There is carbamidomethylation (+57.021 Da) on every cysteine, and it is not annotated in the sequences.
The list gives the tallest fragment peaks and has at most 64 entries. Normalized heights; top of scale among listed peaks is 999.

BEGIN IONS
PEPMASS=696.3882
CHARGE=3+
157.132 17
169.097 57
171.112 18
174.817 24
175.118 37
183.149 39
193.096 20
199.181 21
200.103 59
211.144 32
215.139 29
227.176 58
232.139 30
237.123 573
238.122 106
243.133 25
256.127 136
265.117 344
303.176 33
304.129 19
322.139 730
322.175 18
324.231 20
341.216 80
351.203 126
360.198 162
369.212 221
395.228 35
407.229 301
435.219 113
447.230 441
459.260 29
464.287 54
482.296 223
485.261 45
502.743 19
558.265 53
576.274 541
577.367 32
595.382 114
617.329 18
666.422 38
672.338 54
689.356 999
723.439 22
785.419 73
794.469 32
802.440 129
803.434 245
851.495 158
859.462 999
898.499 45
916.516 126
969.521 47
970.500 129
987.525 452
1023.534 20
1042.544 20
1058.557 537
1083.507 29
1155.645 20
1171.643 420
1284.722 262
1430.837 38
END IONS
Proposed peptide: TYGIPASIILAQGILESGAGR
Est. probability: 99%
Elemental formula: C93H155N25O29; Calculated mass: 2086.1423 Da; Precursor mass error: +0.2 ppm; Bonds covered: 16 of 20; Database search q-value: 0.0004; Observed mass: 2086.143 Da
Identified fragments:
859.46	y9+
689.36	y7+
322.14	b3+
237.12	a2+
576.27	y6+
1058.56	y11+
987.53	y10+
447.23	y5+
1171.64	y12+
265.12	b2+
407.23	a4+
1284.72	y13+
803.43	b8+
482.30	int(PASII)
369.21	int(IPAS)
360.20	y4+
256.13	int(PAS)
802.44	y8+
970.50	y10-NH3+
916.52	b9+
595.38	int(PASIIL)
435.22	b4+
785.42	b8-H2O+
200.10	int(AQ)
227.18	int(II)
169.10	int(PA)
672.34	b7-H2O+
558.27	y6-H2O+
969.52	y10-H2O+
898.50	b9-H2O+
485.26	y10-H2O++
183.15	int(IP-CO)
175.12	y1+
303.18	y3+
211.14	int(IP)
232.14	y2+
215.14	int(LE-CO)
243.13	int(LE)
199.18	int(II-CO)
304.13	b3-H2O+
171.11	int(GI)

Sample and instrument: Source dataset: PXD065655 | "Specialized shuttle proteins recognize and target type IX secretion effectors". Source organism: Flavobacterium johnsoniae. Experimental condition: strain: CJ1827 (streptomycin-resistant derivative of ATCC 17061); material: cell lysate; medium: Casitone Yeast Extract (CYE); extract: anti-GFP co-immunoprecipitation after DSSO cross-linking. Proteolytic enzyme: trypsin. The instrument in this experiment was Q Exactive Plus. Where isotope peaks gave a fragment's charge, it was converted to its singly charged m/z.